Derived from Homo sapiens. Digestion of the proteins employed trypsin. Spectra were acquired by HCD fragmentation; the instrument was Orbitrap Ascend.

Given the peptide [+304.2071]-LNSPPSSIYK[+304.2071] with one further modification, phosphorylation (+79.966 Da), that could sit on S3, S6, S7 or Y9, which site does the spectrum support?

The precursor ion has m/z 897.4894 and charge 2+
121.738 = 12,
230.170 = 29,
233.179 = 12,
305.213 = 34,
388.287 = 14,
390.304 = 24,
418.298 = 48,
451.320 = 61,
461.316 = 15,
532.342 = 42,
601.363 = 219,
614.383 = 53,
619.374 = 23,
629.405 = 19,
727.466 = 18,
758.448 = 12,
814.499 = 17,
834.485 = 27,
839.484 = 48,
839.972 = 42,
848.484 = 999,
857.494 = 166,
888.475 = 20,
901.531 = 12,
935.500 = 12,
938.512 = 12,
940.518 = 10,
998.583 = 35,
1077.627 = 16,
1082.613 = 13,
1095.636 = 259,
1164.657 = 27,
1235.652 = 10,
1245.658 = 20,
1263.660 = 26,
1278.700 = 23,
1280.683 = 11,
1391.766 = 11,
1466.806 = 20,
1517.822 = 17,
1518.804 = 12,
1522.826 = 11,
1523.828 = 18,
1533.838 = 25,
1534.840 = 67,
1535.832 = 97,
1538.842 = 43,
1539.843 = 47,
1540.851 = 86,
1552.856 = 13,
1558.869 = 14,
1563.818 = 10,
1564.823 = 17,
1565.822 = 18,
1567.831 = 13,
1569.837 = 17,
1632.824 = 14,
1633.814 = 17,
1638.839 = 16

site: S3 | peptide: [+304.2071]-LNS[+79.9663]PPSSIYK[+304.2071]. Looking at y5 at 901.531, y6 at 998.583 and y7 at 1095.636, the match is with S3, not with S6. Checked against y4 at 814.499, y6 at 998.583 and y7 at 1095.636: S3 fits, no fit for S7. The observation of y2 at 614.383, y6 at 998.583 and y7 at 1095.636 is consistent with S3 and inconsistent with Y9.

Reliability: 99%
Identified fragments:
1095.636 → y7
601.363 → b3-H3PO4
451.320 → y1
614.383 → y2
418.298 → b1
532.342 → b2
998.583 → y6
305.213 → tag ion
1164.657 → y8-H3PO4
390.304 → a1
1278.700 → y9-H3PO4
888.475 → p-H2O++
727.466 → y3
814.499 → y4
1077.627 → y7-H2O
1082.613 → b8-H3PO4
901.531 → y5